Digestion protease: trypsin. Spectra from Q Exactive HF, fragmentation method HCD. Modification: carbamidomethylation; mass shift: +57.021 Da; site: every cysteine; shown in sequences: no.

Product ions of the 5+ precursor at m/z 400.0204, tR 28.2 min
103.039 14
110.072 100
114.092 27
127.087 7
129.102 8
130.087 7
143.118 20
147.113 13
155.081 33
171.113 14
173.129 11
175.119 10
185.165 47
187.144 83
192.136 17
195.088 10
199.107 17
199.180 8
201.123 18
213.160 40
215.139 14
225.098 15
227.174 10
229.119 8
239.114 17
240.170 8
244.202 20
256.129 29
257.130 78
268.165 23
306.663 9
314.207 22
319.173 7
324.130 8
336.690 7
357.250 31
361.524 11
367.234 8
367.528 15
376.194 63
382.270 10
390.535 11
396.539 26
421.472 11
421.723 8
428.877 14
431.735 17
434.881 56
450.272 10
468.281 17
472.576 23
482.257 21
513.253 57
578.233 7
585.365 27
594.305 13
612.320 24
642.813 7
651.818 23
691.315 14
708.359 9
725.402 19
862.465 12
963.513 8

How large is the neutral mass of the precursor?
1995.066 Da, which is the difference m/z − 1.00728 multiplied by 5.

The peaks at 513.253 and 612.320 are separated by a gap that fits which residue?
It works out to 99.067, which fits valine (V) (residue mass 99.068).

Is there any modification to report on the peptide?
Modifications to report: none.

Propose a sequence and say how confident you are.
LVTPGLIDSHTHLVHGGSR
Confidence: 0.99

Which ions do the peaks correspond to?
m/z 110.07: immonium H
m/z 257.13: y5^2
m/z 376.19: y4
m/z 513.25: y5
m/z 434.88: y12^3
m/z 185.17: a2
m/z 213.16: b2
m/z 155.08: internal PG
m/z 256.13: internal TPG
m/z 396.54: y11^3
m/z 612.32: y6
m/z 268.17: internal PGL
m/z 651.82: y12^2
m/z 472.58: y13^3
m/z 314.21: b3
m/z 482.26: y9^2
m/z 143.12: internal GL-28
m/z 725.40: y7
m/z 201.12: internal VT
m/z 239.11: internal HT
m/z 431.74: y8^2
m/z 199.11: internal TP
m/z 468.28: b5
m/z 225.10: internal SH
m/z 367.53: y10^3
m/z 171.11: internal GL
m/z 594.31: y11^2
m/z 862.47: y8
m/z 173.13: internal VT-28
m/z 195.09: internal HG
m/z 227.17: internal LI
m/z 450.27: b5-18
m/z 175.12: y1
m/z 306.66: y6^2
m/z 708.36: y13^2
m/z 229.12: internal ID
m/z 199.18: internal LI-28
m/z 963.51: y9
m/z 127.09: internal PG-28
m/z 642.81: y12-18^2
m/z 319.17: y3

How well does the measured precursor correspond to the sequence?
The theoretical m/z is 400.0203, which gives an error of +0.3 ppm.

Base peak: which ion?
m/z 110.072 is assigned as immonium H, that is, the immonium ion of histidine.

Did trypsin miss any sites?
Zero.

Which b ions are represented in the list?
b2, b3 and b5.